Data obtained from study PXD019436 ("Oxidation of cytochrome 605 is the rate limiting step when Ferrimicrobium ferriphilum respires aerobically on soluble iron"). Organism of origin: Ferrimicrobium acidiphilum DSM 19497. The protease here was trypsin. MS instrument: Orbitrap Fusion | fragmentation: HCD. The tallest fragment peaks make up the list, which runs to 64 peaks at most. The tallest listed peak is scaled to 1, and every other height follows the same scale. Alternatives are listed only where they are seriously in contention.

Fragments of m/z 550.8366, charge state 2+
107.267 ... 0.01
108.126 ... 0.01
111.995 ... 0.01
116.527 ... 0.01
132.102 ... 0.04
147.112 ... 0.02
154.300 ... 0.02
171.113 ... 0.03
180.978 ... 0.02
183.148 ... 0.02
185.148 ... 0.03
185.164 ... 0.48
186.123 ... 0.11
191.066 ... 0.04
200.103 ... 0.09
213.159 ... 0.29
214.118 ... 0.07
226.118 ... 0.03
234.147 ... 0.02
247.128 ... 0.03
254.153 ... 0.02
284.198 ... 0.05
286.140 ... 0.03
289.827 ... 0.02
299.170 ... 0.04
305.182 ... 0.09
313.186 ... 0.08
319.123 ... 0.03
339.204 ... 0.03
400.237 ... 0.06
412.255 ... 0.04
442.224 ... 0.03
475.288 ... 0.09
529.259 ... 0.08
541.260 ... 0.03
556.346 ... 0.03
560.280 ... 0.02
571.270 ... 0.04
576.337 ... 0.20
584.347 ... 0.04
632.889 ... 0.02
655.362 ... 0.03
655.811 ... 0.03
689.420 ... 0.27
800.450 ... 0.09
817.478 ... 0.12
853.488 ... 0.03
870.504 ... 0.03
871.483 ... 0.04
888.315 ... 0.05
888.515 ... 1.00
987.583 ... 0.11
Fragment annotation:
mz,ion
147.112,y1
234.147,y2
305.182,y3
475.288,y5
576.337,y6
689.420,y7
817.478,y8
888.515,y9
987.583,y10
213.159,b2
284.198,b3
412.255,b4
800.450,y8-NH3
400.237,y8-H2O 2+
870.504,y9-H2O
871.483,y9-NH3
185.164,a2
171.113,internal VA
200.103,internal AQ
299.170,internal VAQ
313.186,internal AQL
Ranked matches:
- IVAQLTGIASK	99%
Modifications: none
Chemical formula: C49H89N13O15
Intensity explained: 76%
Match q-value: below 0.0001
Source protein: Hydrolase (FEAC_13020, A0A0D8FV39)
Organism: Ferrimicrobium acidiphilum
Order taken from the database: G7-I8